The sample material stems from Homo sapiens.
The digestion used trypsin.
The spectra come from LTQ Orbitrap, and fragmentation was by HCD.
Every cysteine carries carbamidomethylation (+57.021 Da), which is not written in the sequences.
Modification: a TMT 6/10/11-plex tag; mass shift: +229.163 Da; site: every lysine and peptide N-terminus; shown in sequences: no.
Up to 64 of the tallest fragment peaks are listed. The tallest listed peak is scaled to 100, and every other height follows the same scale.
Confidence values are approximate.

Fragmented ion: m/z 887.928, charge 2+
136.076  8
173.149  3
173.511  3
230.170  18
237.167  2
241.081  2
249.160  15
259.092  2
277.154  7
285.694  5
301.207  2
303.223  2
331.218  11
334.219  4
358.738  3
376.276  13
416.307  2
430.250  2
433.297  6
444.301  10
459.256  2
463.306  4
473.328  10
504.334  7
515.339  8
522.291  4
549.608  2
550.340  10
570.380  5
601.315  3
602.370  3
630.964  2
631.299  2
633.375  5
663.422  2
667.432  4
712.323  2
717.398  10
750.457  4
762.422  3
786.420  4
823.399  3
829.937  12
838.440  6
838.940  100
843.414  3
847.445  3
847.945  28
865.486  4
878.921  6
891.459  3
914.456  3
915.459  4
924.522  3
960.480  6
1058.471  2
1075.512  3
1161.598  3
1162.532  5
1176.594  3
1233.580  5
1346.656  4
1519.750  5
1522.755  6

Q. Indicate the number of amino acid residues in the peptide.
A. Length: 12 residues.

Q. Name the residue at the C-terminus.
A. Lysine, i.e. K.

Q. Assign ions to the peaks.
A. whole tag = 230.170, internal EE-H2O = 241.081, internal EE = 259.092, a1 = 303.223, b1 = 331.218, y1 = 376.276, a2 = 416.307, y2 = 433.297, b2 = 444.301, y3 = 504.334, b3 = 515.339, b4 = 602.370, y4 = 633.375, b5 = 717.398, y5 = 762.422, b6-H3PO4 = 786.420, precursor-H3PO4++ = 838.940, precursor-H2O++ = 878.921, y6 = 891.459, b7-H3PO4 = 915.459, y7-H3PO4 = 960.480, y8-H3PO4 = 1075.512, y9-H3PO4 = 1162.532, y10-H3PO4 = 1233.580, y11-H3PO4 = 1346.656

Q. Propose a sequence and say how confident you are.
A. TIASDS[Phospho]EEEAGK 99%

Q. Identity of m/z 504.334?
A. m/z: 504.334 | Ion: y3 | Description: the last 3 residues (AGK), charge 1+

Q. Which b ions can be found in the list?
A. b1, b2, b3, b4 and b5.

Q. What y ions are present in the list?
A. y1, y2, y3, y4, y5 and y6.